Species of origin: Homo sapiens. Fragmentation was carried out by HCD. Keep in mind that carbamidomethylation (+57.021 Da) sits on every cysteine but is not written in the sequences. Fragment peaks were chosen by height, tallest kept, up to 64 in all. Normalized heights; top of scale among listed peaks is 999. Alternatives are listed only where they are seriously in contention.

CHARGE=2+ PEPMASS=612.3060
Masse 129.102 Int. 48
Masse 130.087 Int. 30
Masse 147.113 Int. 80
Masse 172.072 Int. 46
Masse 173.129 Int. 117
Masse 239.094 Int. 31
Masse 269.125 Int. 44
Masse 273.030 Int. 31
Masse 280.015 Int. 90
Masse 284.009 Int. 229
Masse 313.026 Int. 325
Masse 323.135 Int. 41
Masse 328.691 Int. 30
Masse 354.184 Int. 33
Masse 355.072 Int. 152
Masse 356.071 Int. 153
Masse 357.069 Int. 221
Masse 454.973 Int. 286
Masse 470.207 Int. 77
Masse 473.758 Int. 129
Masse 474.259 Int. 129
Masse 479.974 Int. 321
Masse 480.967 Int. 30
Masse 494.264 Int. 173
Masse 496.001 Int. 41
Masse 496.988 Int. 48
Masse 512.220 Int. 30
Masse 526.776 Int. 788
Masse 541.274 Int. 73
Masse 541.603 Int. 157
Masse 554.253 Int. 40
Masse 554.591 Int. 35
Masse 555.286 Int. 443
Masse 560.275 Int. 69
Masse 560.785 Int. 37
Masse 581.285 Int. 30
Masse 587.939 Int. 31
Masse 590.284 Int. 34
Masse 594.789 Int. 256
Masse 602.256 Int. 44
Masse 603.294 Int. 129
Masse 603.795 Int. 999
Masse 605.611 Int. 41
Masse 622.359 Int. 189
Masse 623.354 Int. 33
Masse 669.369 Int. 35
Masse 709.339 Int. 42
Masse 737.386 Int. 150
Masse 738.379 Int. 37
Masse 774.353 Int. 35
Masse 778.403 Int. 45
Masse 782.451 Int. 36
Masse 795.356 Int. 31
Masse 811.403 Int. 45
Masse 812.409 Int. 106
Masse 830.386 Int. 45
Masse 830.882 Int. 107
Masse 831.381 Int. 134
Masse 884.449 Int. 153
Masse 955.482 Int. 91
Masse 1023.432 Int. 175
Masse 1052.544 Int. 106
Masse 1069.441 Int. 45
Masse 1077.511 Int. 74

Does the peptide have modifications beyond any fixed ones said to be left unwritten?
Modifications to report: none.

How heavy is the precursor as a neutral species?
(m/z − 1.00728) × 2 = 1222.597 Da.

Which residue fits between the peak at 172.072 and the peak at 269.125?
It works out to 97.053, which fits proline (P) (residue mass 97.053).

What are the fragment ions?
603.795 parent-NH3++, 526.776 y9++, 555.286 y10++, 622.359 y5, 494.264 y4, 884.449 y7, 737.386 y6, 1052.544 y9, 955.482 y8, 147.113 y1, 470.207 b5-NH3, 1077.511 b10, 129.102 y1-H2O, 172.072 b2, 602.256 b6, 269.125 b3, 323.135 b4-NH3, 130.087 y1-NH3

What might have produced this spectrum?
NGPAFDKPSYK [secure, 99%]